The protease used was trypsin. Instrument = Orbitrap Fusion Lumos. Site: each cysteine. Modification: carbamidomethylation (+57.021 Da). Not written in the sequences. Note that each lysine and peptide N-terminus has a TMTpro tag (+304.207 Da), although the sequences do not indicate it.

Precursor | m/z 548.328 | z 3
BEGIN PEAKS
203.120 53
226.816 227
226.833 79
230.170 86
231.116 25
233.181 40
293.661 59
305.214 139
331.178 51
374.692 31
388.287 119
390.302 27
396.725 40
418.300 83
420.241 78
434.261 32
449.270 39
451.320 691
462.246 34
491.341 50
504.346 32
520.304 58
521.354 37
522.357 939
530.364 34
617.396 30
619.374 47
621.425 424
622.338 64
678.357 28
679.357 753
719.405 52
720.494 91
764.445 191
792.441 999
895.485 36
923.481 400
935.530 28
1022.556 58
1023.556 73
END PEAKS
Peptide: DTTGLMVVAK
Confidence in the match: almost certain, 99%
Monoisotopic mass: 1641.9621 Da | Cleavages seen: 8 of 9 | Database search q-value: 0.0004 | Residues the ladder does not order: none
Matched peaks: 203.12 = int MV-CO, 231.12 = int MV, 305.21 = whole tag, 420.24 = b1, 451.32 = y1, 504.35 = y2-H2O, 522.36 = y2, 621.43 = y3, 622.34 = b3, 679.36 = b4, 720.49 = y4, 764.45 = a5, 792.44 = b5, 895.49 = a6, 923.48 = b6, 1022.56 = b7, 1023.56 = b7 iso1